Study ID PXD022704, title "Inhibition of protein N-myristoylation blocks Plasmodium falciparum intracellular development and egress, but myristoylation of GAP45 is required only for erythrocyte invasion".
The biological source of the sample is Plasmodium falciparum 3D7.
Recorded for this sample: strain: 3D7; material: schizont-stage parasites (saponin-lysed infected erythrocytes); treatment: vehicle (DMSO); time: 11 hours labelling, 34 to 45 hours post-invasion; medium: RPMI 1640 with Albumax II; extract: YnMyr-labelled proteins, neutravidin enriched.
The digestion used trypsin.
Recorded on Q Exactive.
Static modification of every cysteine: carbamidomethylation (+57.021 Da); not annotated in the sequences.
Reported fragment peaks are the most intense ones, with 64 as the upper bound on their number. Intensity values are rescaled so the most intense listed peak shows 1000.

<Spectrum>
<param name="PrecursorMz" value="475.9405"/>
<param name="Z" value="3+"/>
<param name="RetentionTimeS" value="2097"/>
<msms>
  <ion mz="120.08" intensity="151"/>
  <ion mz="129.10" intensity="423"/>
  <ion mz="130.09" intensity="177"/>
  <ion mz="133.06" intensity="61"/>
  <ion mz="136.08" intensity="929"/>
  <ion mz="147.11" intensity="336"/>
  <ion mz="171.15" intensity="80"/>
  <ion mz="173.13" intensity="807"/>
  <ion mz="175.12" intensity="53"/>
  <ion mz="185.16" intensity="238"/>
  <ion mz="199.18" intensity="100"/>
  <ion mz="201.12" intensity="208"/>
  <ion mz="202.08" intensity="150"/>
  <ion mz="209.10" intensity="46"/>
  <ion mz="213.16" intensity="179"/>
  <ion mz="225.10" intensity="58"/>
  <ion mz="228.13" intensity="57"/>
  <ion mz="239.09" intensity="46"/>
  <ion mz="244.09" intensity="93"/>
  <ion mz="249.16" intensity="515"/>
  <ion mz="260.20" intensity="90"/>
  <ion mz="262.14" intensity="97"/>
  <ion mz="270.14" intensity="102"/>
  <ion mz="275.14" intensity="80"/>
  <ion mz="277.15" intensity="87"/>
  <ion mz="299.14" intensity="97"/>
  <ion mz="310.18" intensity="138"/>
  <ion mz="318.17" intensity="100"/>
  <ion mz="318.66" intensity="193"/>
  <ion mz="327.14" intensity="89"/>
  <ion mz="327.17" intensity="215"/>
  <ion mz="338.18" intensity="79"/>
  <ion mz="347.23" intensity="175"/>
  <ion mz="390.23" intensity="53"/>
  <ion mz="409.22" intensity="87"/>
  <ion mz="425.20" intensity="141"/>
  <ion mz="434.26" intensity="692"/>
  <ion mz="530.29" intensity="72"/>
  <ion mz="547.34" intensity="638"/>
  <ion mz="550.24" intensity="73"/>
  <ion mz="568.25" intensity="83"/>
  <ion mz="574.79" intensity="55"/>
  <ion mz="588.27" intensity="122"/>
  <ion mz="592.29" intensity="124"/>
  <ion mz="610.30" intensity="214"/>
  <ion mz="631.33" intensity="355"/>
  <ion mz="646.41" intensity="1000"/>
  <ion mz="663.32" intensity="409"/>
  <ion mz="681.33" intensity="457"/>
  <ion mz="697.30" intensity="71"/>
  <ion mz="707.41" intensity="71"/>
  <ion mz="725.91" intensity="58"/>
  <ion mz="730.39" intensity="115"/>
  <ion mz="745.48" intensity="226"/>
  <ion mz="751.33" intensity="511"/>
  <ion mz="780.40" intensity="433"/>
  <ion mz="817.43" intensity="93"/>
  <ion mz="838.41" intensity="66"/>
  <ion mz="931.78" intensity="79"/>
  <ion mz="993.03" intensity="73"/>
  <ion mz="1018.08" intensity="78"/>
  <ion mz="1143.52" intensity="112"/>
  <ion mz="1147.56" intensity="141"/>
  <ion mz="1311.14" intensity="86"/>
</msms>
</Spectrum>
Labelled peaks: y1-H2O 129.10 | y1-NH3 130.09 | y1 147.11 | a2 173.13 | int. VL-CO 185.16 | b2 201.12 | int. NS 202.08 | int. HA 209.10 | int. VL 213.16 | int. SH 225.10 | y2 260.20 | b3 338.18 | y3 347.23 | b4 409.22 | y4 434.26 | y5 547.34 | b6-H2O 592.29 | b6 610.30 | y6 646.41 | b7-H2O 663.32 | b7 681.33 | y7 745.48 | b8 780.40
Suggested sequence: LSHANSAVVLSSIK 0.99
Mods: none; Molecular formula: C62H108N18O20; Theoretical neutral mass: 1424.7987 Da; Mass error: +0.7 ppm; Bond coverage: 11 of 13; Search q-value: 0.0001; Taxon: Plasmodium falciparum; Residues the ladder does not order: L1-S2, N5-S6